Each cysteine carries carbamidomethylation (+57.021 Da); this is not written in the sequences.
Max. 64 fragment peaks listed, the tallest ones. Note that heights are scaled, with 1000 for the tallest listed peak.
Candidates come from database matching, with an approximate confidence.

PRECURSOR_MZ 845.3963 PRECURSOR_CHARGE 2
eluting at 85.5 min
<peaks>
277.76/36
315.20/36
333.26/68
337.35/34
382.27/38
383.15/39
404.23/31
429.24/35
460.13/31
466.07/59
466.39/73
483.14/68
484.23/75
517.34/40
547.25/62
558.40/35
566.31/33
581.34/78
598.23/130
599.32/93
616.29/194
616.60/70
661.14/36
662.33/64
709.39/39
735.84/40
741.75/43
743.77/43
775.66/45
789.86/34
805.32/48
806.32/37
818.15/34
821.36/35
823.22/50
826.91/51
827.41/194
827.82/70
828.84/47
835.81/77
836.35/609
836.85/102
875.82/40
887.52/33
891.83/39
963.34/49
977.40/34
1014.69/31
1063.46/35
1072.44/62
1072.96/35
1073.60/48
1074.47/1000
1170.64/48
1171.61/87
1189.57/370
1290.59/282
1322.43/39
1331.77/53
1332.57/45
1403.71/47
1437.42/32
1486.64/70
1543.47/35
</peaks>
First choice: QGTLTDPEWDTLEGK
Probability correct: 0.99
Alternative assignments: -
Modified residues: none; Mass error: -6.7 ppm; Share of listed intensity explained: 58%; Bond coverage: 9 of 14; Protein match: Uncharacterized protein (AB1Y20_018156, A0AB34JNH8); Residues: 80-94; Measured neutral mass: 1688.778 Da
Interpreted peaks: 1074.47: y9; 836.35: prec-H2O(2+); 1189.57: y10; 1290.59: y11; 616.29: b6; 598.23: b6-H2O; 1171.61: y10-H2O; 484.23: b5-NH3; 1486.64: b13; 333.26: y3; 662.33: y6; 547.25: y5; 1403.71: y12; 383.15: b4-NH3; 382.27: b4-H2O; 315.20: y3-H2O; 429.24: y4-NH3; 977.40: y8

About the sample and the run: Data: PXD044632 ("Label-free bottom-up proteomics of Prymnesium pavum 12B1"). Sample origin: Prymnesium parvum. The sample: strain: 12B1; material: lyophilized cell pellet; extract: tryptic peptides (urea/SDS lysate). Proteins were proteolysed with trypsin. Run on Orbitrap Fusion, fragmented with CID. Fragment m/z values are accurate only to about 0.5.